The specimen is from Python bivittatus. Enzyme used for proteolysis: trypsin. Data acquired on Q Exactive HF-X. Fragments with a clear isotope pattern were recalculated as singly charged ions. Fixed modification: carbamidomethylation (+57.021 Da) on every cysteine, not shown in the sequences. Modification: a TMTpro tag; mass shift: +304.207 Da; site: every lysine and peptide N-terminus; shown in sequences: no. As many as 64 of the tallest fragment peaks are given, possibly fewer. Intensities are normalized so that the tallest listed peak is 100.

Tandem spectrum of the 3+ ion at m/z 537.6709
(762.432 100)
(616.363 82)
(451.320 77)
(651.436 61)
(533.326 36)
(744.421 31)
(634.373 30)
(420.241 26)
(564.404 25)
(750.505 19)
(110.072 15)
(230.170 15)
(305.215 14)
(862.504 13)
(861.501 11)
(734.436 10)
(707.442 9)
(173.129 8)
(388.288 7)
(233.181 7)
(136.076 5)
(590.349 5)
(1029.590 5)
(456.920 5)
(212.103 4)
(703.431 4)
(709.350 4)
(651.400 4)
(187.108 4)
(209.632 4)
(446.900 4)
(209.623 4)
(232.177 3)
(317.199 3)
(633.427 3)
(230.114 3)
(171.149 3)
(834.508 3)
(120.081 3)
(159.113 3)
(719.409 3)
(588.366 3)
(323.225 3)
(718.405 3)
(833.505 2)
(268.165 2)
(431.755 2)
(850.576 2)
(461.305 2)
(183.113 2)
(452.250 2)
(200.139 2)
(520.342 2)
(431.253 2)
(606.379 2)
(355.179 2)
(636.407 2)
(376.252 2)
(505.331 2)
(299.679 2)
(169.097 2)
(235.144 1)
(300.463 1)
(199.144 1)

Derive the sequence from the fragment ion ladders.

Precursor (3+) at m/z 537.6709: neutral mass 1609.991 Da.

Reading from the C-terminal end, the y series starts at water plus a proton (19.018):
y1 451.320: +432.302 = K(+304.21)
y2 564.404: +113.084 = L/I
y3 651.436: +87.032 = S
y4 750.505: +99.069 = V
Delta (MH+ - last y): 860.49 = an unresolved gap

The b series is read from the N-terminus and starts from a proton (1.007):
b1 420.241: +419.234 = D with the terminal +304.21
b2 533.326: +113.085 = L/I
b3 634.373: +101.047 = T
b4 762.432: +128.059 = Q
b5 861.501: +99.069 = V

The matched sequence, DLTQVVSLK, has a theoretical mass of 1609.990 Da. The ladders do not distinguish L from I.

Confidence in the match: secure, 99%
Assignments:
159.113  internal VS-28
169.097  internal VS-18
171.149  internal VV-28
187.108  internal VS
199.144  internal VV
212.103  internal TQ-18
230.114  internal TQ
305.215  whole tag
420.241  b1
451.320  y1
505.331  a2
533.326  b2
564.404  y2
606.379  a3
616.363  b3-18
633.427  y3-18
634.373  b3
651.436  y3
734.436  a4
744.421  b4-18
750.505  y4
762.432  b4
833.505  a5
861.501  b5
1029.590  b7-18